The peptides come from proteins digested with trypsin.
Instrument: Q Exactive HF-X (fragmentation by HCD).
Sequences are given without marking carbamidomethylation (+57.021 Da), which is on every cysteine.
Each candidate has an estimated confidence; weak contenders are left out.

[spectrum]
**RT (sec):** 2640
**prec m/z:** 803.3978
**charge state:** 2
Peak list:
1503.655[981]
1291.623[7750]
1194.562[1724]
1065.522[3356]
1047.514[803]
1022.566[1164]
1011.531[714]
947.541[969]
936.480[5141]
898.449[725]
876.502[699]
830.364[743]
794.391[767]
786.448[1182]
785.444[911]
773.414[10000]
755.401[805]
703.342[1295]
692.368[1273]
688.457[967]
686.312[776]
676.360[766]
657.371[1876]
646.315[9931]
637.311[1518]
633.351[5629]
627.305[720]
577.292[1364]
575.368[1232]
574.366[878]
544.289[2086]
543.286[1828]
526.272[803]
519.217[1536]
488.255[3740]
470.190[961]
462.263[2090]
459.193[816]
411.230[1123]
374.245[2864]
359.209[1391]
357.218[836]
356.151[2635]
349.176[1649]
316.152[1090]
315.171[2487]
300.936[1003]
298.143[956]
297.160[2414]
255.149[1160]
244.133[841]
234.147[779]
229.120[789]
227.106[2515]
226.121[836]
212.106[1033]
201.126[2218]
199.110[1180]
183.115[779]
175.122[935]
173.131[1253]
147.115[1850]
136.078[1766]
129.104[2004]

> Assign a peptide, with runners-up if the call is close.
ISNPEEYPVDLSDK
P(correct): 99%
Lower-ranked matches: none found

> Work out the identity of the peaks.
147.115 y1
349.176 y3
462.263 y4
577.292 y5
676.360 y6
773.414 y7
936.480 y8
1065.522 y9
1194.562 y10
1291.623 y11
646.315 y11^2
703.342 y12^2
201.126 b2
315.171 b3
129.104 y1-18
244.133 y2-18
755.401 y7-18
1047.514 y9-18
637.311 y11-18^2
183.115 b2-18
297.160 b3-18
298.143 b3-17
173.131 a2
794.391 precursor-18^2
199.110 int. PE-28
212.106 int. NP
227.106 int. PE
229.120 int. DL
316.152 int. DLS
356.151 int. PEE
519.217 int. PEEY
627.305 int. PVDLSD
136.078 Y immonium

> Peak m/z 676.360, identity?
It is y6 at m/z 676.360: the last 6 residues (VDLSDK), charge 1+.